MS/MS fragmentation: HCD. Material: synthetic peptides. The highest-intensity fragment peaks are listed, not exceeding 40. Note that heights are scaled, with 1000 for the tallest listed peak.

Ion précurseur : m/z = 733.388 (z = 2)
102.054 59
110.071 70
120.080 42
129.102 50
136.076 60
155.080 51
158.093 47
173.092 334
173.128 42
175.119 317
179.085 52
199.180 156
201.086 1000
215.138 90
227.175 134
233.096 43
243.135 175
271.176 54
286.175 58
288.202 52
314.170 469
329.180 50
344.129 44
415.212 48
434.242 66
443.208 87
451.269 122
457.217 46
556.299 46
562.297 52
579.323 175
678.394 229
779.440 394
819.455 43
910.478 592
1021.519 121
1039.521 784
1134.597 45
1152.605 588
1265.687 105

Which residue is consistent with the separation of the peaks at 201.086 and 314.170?
Subtraction gives 113.084, which matches the residue mass of leucine or isoleucine (L/I) (113.084).

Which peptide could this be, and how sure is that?
AEILEMTVQYLR [0.99]

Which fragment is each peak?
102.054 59 E immonium
110.071 70 none
120.080 42 none
129.102 50 none
136.076 60 Y immonium
155.080 51 none
158.093 47 y(1)-NH3
173.092 334 a(2)
173.128 42 none
175.119 317 y(1)
179.085 52 none
199.180 156 internal-IL-CO
201.086 1000 b(2)
215.138 90 internal-EI-CO
227.175 134 internal-IL
233.096 43 internal-MT
243.135 175 internal-EI
271.176 54 y(2)-NH3
286.175 58 a(3)
288.202 52 y(2)
314.170 469 b(3)
329.180 50 internal-TVQ
344.129 44 none
415.212 48 none
434.242 66 y(3)-NH3
443.208 87 none
451.269 122 y(3)
457.217 46 none
556.299 46 b(5)
562.297 52 y(4)-NH3
579.323 175 y(4)
678.394 229 y(5)
779.440 394 y(6)
819.455 43 none
910.478 592 y(7)
1021.519 121 y(8)-H2O
1039.521 784 y(8)
1134.597 45 y(9)-H2O
1152.605 588 y(9)
1265.687 105 y(10)